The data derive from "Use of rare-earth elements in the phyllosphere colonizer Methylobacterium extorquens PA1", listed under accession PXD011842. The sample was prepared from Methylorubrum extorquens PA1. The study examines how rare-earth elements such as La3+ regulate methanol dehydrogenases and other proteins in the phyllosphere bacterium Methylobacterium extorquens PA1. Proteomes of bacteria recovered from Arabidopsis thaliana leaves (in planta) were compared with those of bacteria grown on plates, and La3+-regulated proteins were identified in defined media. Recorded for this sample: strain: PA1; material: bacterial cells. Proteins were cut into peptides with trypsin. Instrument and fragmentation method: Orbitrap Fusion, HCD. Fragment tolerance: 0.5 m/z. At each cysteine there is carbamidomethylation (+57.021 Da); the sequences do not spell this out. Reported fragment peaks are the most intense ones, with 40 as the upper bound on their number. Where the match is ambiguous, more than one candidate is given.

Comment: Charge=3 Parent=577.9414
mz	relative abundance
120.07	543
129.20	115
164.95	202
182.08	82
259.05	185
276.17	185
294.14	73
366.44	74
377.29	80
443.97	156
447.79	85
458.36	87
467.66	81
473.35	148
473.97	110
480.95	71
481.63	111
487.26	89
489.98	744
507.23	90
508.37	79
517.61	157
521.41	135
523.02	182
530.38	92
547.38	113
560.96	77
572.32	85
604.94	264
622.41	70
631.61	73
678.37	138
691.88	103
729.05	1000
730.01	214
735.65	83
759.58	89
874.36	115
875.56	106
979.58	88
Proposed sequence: FQTFDDPSHAKGPER
P(correct): 0.99
Modifications: none
Elemental formula: C76H110N22O25
Calculated mass: 1730.8012 Da
Bonds covered: 6 of 14
Stretches of unproven order: F1-Q2, P7-K11, G12-R15
Peak assignments:
  729.05 y13^2+
  489.98 y9^2+
  120.07 Imm-F
  604.94 y11^2+
  259.05 b2-17
  276.17 b2
  678.37 y12^2+
  547.38 y10^2+
  507.23 b4-17
  458.36 y4
  572.32 precursor-18^3+
  377.29 b3
  622.41 b5-17